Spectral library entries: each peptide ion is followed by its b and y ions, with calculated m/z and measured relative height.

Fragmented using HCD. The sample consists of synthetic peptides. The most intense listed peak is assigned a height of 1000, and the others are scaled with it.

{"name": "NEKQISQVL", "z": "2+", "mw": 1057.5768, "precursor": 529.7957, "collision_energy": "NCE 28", "x": [132.102, 231.170, 244.093, 307.169, 350.685, 372.188, 414.714, 446.261, 464.248, 500.246, 613.330, 687.404, 700.362, 815.499, 828.421, 927.489], "RelativeIntensity": [210, 420, 150, 20, 70, 40, 380, 60, 180, 120, 320, 10, 180, 150, 1000, 160], "ann": ["y1", "y2", "b2", "b5++", "b6++", "b3", "b7++", "y4", "b8++", "b4", "b5", "y6", "b6", "y7", "b7", "b8"]}

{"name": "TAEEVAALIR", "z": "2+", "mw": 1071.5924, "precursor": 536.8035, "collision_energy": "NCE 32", "x": [173.092, 175.119, 272.184, 288.203, 302.135, 321.719, 401.287, 431.177, 450.761, 472.324, 530.246, 543.361, 642.430, 771.472, 900.515, 971.552], "RelativeIntensity": [840, 220, 10, 120, 240, 40, 200, 200, 10, 410, 40, 1000, 610, 560, 690, 60], "ann": ["b2", "y1", "y5++", "y2", "b3", "y6++", "y3", "b4", "y8++", "y4", "b5", "y5", "y6", "y7", "y8", "y9"]}

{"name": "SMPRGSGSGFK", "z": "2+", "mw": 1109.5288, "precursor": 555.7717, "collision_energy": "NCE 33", "x": [147.113, 219.080, 294.181, 351.203, 398.209, 409.185, 446.735, 472.234, 482.719, 495.256, 512.256, 529.255, 639.310, 673.309, 760.341, 795.411, 817.362, 892.464, 964.431], "RelativeIntensity": [650, 90, 190, 80, 10, 20, 500, 70, 10, 30, 80, 20, 90, 70, 120, 10, 1000, 540, 600], "ann": ["y1", "b2", "y2", "y3", "y8++", "b9++", "y9++", "b4", "b10++", "y5", "y10++", "b5", "y7", "b7", "b8", "y8", "b9", "y9", "b10"]}

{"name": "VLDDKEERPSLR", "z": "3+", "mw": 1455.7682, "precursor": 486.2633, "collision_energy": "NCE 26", "x": [175.119, 213.160, 379.219, 507.788, 565.302, 622.815, 679.357, 700.351], "RelativeIntensity": [19, 77, 96, 96, 135, 1000, 365, 19], "ann": ["y1", "b2", "y6++", "y8++", "y9++", "y10++", "y11++", "b6"]}

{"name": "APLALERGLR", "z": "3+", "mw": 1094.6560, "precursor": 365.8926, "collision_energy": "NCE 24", "x": [169.097, 175.119, 251.166, 282.181, 372.230, 407.748, 464.290, 512.817], "RelativeIntensity": [50, 20, 20, 10, 60, 510, 1000, 430], "ann": ["b2", "y1", "y4++", "b3", "y6++", "y7++", "y8++", "y9++"]}

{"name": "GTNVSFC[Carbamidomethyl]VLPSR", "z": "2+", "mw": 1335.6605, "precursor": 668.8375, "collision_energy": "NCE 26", "x": [159.076, 175.119, 262.151, 273.119, 359.204, 372.188, 439.731, 459.220, 472.288, 483.247, 571.356, 589.803, 606.288, 640.327, 731.387, 766.319, 865.387, 878.455, 965.487, 978.471, 1064.556, 1178.599], "RelativeIntensity": [30, 20, 20, 220, 610, 160, 10, 70, 210, 10, 110, 20, 30, 40, 290, 20, 30, 340, 1000, 50, 120, 40], "ann": ["b2", "y1", "y2", "b3", "y3", "b4", "y7++", "b5", "y4", "y8++", "y5", "y10++", "b6", "y11++", "y6", "b7", "b8", "y7", "y8", "b9", "y9", "y10"]}

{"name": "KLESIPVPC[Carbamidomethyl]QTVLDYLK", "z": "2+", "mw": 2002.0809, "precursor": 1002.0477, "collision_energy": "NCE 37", "x": [147.113, 242.186, 260.197, 371.229, 423.260, 458.261, 538.287, 571.345, 618.818, 651.371, 750.440, 767.466, 851.487, 979.546, 1139.577, 1236.629, 1335.698, 1432.750], "RelativeIntensity": [287, 351, 245, 447, 287, 277, 287, 606, 53, 383, 266, 255, 170, 32, 85, 1000, 96, 511], "ann": ["y1", "b2", "y2", "b3", "y3", "b4", "y4", "b5", "y10++", "y5", "y6", "b7", "y7", "y8", "y9", "y10", "y11", "y12"]}

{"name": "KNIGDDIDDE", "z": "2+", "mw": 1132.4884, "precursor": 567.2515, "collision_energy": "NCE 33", "x": [148.060, 243.145, 263.087, 356.229, 378.114, 413.251, 436.211, 493.725, 528.278, 643.305, 756.389, 871.416, 986.443], "RelativeIntensity": [1000, 129, 774, 274, 113, 48, 65, 81, 226, 677, 258, 435, 322], "ann": ["y1", "b2", "y2", "b3", "y3", "b4", "b8++", "b9++", "b5", "b6", "b7", "b8", "b9"]}

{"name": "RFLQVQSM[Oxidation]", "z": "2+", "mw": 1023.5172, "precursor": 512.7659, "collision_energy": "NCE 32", "x": [166.053, 253.085, 273.163, 304.177, 322.698, 381.144, 417.261, 430.243, 480.212, 545.319, 644.388, 772.446, 859.478], "RelativeIntensity": [1000, 890, 70, 60, 20, 50, 180, 20, 20, 650, 540, 770, 210], "ann": ["y1", "y2", "b4++", "b2", "b5++", "y3", "b3", "b7++", "y4", "b4", "b5", "b6", "b7"]}

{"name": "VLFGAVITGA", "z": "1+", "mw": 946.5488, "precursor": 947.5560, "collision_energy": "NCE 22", "x": [248.124, 361.208, 417.250, 460.277, 488.287, 531.314, 587.355, 588.335, 700.439, 735.404, 801.487, 858.508], "RelativeIntensity": [20, 20, 10, 110, 330, 20, 1000, 50, 900, 140, 480, 180], "ann": ["y3", "y4", "b4", "y5", "b5", "y6", "b6", "y7", "b7", "y8", "b8", "b9"]}

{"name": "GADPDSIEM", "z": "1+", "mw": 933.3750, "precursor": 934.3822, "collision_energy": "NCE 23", "x": [244.093, 456.173, 479.217, 543.205, 656.289, 691.297, 785.331, 806.324], "RelativeIntensity": [10, 30, 20, 140, 1000, 360, 420, 90], "ann": ["b3", "b5", "y4", "b6", "b7", "y6", "b8", "y7"]}